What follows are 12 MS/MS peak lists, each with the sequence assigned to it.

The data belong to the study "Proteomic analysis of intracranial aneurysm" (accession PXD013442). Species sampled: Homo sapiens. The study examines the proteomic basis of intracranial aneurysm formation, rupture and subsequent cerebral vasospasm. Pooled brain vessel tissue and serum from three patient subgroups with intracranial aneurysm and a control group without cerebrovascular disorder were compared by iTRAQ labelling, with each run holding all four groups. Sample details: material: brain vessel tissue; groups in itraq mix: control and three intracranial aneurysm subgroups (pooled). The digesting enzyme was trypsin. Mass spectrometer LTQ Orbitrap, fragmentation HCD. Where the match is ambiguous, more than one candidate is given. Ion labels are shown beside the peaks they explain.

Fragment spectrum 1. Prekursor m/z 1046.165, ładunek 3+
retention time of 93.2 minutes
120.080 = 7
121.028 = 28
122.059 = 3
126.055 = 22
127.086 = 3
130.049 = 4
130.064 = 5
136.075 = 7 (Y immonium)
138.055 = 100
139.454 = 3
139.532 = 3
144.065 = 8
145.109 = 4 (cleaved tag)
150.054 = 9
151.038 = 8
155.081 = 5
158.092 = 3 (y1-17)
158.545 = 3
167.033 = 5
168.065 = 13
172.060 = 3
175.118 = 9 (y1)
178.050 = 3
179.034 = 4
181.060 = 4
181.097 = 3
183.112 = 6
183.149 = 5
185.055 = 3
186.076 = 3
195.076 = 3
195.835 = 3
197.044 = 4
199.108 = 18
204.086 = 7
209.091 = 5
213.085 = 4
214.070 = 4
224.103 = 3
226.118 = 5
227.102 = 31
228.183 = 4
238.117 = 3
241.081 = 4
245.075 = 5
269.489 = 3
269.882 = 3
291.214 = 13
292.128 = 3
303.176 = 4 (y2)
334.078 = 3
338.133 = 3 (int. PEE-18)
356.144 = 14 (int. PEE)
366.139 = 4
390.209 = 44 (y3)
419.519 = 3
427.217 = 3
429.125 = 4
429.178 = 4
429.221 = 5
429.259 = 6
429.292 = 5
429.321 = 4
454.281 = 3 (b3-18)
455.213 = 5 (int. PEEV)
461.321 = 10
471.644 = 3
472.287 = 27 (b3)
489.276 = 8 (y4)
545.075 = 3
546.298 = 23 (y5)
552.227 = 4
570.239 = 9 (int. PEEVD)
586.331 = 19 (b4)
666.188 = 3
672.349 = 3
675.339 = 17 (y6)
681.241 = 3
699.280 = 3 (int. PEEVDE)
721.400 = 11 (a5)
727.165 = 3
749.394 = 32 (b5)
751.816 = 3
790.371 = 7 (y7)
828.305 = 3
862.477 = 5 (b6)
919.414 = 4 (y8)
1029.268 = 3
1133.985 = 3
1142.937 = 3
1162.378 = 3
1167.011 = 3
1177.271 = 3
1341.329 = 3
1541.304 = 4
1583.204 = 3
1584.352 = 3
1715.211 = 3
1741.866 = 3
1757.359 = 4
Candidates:
#1 (+144.10)-VLDNYLTSPLPEEVDETSAEDEGVSQR: probable, 90%

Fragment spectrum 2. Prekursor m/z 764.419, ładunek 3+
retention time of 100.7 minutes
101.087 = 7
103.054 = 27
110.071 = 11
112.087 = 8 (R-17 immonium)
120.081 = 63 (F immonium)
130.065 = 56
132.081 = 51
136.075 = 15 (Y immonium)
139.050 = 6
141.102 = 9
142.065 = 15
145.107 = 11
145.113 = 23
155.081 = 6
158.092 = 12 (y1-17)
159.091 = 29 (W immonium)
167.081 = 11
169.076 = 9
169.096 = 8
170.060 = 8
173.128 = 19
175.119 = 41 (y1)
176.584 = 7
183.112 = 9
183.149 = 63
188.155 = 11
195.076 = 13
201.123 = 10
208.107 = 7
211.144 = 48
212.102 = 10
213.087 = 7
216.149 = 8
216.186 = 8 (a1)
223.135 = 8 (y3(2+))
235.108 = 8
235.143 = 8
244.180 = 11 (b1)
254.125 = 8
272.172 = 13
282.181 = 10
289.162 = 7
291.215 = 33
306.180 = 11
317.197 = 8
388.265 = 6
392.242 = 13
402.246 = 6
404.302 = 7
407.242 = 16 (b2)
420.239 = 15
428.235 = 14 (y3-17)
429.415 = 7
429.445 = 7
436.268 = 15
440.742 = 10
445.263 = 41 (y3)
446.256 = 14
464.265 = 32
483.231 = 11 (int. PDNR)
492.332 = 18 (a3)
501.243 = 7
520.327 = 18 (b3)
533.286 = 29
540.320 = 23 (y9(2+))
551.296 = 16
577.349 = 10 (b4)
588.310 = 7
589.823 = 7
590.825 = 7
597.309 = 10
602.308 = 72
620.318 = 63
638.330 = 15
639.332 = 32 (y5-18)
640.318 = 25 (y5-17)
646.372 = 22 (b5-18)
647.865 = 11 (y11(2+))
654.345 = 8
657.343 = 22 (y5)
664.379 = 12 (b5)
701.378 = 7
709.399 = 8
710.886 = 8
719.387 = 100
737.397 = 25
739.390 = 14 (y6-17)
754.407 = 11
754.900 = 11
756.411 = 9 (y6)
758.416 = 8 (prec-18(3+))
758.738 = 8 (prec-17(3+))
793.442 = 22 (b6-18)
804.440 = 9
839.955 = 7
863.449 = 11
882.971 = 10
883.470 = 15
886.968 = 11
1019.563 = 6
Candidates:
#1 (+144.10)-VYIGSFWSQPLLVPDNRR: secure, 99%

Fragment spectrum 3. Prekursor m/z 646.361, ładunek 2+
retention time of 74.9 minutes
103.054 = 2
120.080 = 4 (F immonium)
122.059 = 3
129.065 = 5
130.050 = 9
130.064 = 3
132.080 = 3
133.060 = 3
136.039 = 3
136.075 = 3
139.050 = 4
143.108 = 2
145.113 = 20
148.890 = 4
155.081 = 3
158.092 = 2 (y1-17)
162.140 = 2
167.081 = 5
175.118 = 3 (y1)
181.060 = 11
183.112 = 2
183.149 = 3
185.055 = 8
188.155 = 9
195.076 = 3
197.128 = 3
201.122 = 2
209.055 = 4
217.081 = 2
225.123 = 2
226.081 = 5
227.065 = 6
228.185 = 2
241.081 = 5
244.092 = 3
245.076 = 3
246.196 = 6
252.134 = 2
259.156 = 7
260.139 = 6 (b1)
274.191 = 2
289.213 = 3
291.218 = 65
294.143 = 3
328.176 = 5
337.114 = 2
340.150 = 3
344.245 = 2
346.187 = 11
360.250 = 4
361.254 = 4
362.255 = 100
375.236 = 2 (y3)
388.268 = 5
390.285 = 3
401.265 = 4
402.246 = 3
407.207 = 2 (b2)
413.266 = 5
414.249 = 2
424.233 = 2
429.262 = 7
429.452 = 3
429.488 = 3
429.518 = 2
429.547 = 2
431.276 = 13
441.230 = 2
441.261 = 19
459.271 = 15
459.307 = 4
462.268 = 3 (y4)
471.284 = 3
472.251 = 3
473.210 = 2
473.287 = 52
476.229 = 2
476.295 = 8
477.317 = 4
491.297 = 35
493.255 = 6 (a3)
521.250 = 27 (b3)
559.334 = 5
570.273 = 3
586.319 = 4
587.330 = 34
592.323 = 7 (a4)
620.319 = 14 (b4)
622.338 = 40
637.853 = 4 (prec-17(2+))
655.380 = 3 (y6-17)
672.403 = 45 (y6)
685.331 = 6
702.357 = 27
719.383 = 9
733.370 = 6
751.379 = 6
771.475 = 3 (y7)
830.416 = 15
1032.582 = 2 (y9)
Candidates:
#1 (+144.10)-DFNVPLSISR: probable, 90%

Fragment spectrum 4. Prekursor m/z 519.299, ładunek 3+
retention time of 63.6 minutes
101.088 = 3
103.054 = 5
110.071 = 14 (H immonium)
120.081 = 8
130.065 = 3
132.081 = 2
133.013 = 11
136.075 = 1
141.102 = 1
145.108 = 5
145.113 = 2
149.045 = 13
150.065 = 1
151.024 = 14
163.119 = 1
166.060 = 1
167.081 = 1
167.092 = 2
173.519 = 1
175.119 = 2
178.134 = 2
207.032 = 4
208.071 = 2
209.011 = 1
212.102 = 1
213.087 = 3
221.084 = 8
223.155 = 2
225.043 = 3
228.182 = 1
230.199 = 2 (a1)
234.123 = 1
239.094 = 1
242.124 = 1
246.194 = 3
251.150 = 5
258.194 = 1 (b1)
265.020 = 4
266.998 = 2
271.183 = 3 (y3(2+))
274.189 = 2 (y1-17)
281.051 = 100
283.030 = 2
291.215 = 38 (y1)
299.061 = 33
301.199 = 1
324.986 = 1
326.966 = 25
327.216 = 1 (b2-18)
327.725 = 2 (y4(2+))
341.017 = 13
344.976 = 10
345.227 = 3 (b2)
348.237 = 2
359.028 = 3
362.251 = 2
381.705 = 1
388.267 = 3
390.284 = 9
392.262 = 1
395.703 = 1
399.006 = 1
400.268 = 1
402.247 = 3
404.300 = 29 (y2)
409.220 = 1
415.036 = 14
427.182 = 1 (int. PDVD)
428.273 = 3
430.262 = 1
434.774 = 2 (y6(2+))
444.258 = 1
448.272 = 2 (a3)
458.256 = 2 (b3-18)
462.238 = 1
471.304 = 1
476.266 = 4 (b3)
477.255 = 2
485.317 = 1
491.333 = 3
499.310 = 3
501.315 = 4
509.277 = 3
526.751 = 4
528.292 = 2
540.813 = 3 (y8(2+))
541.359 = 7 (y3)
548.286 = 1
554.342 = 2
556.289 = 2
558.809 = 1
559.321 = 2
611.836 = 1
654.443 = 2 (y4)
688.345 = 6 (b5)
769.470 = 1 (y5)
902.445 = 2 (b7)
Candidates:
#1 (+144.10)-ISMPDVDLHLK(+144.10): secure, 99%

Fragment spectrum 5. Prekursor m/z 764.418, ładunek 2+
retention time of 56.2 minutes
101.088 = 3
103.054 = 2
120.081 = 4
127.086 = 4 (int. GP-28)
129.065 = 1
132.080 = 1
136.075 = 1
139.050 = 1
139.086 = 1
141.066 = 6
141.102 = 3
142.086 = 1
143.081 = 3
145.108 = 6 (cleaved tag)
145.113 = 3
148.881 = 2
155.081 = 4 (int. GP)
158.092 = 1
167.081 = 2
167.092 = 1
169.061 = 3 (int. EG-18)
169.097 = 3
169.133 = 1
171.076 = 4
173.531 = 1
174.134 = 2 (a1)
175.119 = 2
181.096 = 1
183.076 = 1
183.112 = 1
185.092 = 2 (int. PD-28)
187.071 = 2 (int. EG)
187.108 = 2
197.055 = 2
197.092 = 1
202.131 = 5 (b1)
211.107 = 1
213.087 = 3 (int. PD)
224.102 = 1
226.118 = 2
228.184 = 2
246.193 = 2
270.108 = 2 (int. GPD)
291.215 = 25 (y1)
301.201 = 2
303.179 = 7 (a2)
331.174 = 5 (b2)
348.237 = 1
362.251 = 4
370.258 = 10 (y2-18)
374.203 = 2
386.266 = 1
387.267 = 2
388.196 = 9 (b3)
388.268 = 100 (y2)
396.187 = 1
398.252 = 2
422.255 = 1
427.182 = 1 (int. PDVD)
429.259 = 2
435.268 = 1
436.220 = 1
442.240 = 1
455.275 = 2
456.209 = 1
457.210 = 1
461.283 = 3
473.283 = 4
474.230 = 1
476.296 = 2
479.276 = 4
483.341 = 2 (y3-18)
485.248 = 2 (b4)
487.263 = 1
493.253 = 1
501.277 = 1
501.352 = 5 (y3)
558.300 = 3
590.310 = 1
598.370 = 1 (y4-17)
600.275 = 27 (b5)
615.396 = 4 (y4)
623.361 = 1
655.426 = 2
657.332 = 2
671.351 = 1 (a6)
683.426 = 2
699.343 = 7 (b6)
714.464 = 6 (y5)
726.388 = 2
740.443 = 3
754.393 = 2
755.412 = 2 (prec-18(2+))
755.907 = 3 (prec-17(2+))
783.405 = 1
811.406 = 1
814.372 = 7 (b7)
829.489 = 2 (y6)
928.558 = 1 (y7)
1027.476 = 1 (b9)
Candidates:
#1 (+144.10)-GEGPDVDVNLPK(+144.10): secure, 99%

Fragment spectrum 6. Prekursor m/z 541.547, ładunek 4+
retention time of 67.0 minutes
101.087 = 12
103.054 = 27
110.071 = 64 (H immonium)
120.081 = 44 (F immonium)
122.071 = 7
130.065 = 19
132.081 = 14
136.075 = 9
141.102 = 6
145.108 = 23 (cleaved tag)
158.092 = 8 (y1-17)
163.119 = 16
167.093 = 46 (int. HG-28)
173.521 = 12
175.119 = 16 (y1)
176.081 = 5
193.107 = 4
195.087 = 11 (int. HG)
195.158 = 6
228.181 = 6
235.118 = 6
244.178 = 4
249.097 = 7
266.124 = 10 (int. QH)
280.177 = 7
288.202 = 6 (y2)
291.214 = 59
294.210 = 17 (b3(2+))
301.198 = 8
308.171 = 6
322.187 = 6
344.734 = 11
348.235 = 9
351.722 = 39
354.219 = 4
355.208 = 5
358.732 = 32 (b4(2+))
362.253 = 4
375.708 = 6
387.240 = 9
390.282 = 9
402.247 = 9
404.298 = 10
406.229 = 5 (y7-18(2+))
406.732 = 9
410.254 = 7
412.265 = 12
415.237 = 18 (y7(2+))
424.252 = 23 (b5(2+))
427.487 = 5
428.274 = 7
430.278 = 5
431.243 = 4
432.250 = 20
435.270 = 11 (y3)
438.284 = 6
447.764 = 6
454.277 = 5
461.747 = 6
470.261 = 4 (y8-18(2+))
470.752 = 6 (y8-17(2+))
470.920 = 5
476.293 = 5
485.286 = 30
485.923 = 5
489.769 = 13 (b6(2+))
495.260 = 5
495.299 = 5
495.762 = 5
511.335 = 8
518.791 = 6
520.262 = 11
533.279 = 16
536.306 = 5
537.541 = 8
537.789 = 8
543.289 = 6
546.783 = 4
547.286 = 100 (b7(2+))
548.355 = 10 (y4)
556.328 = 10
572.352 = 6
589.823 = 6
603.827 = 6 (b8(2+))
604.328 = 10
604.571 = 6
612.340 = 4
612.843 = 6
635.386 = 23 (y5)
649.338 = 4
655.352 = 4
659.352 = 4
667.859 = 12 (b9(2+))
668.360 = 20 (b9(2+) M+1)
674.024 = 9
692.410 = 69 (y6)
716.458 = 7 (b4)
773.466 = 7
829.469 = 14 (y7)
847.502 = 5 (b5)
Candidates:
#1 (+144.10)-LK(+144.10)GEMMDLQHGSLFLR: secure, 99%

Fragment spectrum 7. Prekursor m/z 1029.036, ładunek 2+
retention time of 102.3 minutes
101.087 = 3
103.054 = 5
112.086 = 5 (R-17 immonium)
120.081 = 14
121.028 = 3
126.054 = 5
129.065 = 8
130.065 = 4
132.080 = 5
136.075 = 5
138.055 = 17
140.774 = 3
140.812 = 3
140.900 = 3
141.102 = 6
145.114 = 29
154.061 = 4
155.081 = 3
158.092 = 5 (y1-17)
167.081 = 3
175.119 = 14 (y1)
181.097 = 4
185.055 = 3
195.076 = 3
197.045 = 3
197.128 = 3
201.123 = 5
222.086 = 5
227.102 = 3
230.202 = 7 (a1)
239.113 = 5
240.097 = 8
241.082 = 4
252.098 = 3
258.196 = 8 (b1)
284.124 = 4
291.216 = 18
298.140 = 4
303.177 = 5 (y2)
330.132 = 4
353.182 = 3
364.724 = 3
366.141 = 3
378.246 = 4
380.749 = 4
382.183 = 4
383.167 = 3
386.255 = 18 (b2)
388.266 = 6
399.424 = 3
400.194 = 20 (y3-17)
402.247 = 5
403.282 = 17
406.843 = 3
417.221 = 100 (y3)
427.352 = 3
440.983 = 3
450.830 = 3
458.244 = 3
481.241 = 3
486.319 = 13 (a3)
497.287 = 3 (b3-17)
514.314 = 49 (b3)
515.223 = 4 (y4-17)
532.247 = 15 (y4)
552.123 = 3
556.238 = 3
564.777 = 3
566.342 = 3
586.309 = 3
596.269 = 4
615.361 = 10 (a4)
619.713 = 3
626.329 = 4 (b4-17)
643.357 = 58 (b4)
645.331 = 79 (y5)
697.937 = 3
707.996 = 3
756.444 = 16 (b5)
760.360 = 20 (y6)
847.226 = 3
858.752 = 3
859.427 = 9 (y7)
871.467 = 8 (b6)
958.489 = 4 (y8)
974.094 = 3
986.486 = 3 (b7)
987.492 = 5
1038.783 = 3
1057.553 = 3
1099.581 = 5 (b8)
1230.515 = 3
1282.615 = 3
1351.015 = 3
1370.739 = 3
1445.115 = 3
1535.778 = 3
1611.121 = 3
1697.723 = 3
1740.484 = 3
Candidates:
#1 (+144.10)-LQQELDDLVVDLDNQR: secure, 99%

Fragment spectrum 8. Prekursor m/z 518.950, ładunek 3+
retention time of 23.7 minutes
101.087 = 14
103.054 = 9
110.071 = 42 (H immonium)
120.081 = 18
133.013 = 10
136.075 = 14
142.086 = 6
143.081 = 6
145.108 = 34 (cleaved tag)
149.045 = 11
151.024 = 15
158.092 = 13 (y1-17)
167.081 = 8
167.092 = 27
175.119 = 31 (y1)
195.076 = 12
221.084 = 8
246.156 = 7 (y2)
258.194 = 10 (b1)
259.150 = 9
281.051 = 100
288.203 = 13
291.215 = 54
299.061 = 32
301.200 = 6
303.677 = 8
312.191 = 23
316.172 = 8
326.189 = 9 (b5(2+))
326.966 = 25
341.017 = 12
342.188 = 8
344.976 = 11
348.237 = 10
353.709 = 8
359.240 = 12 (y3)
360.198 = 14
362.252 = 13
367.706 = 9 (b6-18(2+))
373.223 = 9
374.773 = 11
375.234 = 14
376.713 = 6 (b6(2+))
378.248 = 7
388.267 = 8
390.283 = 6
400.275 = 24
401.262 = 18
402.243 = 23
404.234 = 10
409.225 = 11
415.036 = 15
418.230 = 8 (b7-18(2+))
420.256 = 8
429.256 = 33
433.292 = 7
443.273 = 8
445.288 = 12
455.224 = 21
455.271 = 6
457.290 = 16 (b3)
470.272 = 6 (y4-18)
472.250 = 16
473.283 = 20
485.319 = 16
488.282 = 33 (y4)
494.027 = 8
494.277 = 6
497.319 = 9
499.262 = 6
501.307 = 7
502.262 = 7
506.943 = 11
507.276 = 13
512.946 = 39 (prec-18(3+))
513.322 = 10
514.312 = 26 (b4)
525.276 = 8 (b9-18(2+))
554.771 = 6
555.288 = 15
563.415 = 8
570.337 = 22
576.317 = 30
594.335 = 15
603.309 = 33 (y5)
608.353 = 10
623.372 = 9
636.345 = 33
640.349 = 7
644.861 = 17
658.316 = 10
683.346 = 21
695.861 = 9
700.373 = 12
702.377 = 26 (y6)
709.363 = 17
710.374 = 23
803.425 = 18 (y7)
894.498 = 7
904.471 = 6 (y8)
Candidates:
#1 (+144.10)-LAQGHTTVDELAR: secure, 99%

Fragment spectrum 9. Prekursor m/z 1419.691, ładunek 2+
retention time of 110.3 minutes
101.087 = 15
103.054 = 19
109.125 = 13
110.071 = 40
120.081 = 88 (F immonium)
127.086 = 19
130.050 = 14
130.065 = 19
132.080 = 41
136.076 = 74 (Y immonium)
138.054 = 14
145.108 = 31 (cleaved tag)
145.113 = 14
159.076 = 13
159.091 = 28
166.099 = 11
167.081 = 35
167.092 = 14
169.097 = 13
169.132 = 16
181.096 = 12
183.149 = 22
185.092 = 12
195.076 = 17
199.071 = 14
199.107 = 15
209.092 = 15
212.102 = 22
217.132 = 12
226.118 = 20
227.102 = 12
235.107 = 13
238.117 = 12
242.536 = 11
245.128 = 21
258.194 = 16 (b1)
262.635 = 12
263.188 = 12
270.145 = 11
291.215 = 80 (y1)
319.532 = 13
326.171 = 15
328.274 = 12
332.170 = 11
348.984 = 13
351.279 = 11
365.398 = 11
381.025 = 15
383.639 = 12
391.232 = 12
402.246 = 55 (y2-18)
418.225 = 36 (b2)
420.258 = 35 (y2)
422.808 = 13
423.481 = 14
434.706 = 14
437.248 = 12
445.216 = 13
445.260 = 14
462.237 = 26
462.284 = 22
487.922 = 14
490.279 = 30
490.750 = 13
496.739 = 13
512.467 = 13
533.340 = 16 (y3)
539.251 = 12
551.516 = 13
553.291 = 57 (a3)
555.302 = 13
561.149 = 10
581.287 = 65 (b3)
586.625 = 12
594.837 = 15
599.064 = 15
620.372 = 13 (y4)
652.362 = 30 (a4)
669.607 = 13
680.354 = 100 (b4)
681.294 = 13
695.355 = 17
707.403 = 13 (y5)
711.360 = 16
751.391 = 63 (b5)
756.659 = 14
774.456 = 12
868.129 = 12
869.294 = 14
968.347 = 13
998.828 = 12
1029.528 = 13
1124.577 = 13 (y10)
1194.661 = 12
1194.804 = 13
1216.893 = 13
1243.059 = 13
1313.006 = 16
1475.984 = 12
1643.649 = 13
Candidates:
#1 (+144.10)-LC(+57.02)YVALDFEQEMATAASSSSLEK(+144.10): secure, 99%

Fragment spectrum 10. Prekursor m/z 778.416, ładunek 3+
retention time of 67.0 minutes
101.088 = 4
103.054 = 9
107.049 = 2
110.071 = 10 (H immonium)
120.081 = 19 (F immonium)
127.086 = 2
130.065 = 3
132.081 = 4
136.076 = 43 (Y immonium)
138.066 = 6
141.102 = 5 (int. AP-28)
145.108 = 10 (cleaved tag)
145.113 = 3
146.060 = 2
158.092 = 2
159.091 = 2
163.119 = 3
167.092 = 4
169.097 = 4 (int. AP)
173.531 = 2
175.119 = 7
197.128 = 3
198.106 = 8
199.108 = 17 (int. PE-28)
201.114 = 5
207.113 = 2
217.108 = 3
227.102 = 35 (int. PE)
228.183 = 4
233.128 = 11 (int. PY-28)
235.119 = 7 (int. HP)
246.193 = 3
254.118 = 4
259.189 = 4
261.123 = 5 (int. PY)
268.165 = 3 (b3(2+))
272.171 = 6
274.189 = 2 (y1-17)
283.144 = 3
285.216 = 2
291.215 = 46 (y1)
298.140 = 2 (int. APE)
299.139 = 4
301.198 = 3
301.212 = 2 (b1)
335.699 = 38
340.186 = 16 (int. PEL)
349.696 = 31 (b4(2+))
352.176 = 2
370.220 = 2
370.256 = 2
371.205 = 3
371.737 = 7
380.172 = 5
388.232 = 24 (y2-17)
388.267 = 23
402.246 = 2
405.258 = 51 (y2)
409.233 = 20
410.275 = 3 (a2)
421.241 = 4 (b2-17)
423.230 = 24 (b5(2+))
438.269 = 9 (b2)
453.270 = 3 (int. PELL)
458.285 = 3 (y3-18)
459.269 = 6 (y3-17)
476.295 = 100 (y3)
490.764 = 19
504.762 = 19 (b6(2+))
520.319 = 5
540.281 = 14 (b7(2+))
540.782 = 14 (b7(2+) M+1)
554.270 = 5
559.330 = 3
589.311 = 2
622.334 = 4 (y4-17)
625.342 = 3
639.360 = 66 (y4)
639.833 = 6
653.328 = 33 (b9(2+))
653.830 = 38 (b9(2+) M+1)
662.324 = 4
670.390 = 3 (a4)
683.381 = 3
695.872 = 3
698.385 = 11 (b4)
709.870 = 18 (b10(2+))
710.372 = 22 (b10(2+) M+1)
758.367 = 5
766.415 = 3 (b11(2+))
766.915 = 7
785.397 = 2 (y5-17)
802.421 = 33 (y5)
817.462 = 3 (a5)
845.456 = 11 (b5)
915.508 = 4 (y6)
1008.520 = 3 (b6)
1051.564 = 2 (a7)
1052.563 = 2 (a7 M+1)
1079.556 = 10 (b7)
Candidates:
#1 (+144.10)-RHPYFYAPELLYYANK(+144.10): secure, 99%

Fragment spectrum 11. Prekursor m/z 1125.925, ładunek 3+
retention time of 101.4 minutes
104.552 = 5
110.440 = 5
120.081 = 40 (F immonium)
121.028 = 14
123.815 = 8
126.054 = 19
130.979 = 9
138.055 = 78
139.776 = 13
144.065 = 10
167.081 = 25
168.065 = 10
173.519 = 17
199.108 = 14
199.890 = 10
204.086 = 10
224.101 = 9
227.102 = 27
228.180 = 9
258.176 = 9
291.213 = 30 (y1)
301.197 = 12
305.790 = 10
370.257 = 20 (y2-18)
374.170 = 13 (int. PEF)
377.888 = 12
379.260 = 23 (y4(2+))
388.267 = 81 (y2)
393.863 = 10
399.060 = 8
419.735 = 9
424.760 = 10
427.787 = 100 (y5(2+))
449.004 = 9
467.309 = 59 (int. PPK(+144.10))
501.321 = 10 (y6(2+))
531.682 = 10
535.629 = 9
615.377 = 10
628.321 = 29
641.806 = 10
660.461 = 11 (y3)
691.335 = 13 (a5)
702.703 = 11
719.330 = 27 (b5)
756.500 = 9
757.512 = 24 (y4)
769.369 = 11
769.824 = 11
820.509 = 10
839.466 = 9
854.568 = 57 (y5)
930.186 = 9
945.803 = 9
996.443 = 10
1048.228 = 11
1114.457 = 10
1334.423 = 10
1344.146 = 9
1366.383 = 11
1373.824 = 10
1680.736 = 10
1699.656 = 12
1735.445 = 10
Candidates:
#1 (+144.10)-YGPPC(+57.02)PSC(+57.02)PAPEFLGGPSVFLFPPK(+144.10)PK(+144.10): probable, 90%

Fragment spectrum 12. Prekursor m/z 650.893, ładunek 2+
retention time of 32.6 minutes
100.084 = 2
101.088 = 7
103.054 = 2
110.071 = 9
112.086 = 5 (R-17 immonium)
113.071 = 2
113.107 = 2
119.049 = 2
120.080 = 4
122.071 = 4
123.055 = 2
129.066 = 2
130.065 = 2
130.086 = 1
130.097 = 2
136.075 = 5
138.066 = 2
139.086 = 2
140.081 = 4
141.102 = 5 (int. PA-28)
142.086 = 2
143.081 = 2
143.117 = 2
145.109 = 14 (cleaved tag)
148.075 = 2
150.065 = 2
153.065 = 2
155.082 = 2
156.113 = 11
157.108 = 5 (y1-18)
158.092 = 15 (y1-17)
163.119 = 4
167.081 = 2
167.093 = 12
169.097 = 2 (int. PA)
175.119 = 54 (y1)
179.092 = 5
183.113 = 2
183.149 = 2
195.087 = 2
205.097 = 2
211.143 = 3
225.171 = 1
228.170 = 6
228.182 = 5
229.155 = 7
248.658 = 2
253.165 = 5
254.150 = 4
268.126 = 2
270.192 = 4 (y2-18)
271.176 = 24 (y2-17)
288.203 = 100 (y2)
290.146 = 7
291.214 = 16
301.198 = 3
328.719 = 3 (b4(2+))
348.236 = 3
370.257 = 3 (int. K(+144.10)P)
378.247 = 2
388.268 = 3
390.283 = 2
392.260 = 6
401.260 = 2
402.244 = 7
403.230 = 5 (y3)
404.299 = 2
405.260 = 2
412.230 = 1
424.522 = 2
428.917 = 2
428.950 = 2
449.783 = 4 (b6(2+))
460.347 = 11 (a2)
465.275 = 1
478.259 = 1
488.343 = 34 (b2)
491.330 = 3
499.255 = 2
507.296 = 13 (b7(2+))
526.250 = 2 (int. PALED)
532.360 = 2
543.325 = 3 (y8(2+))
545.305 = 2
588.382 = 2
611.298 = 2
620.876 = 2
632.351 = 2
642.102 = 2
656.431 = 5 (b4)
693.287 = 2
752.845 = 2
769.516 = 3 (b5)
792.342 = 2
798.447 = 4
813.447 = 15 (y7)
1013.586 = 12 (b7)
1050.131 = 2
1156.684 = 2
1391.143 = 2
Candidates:
#1 (+144.10)-AK(+144.10)PALEDLR: secure, 99%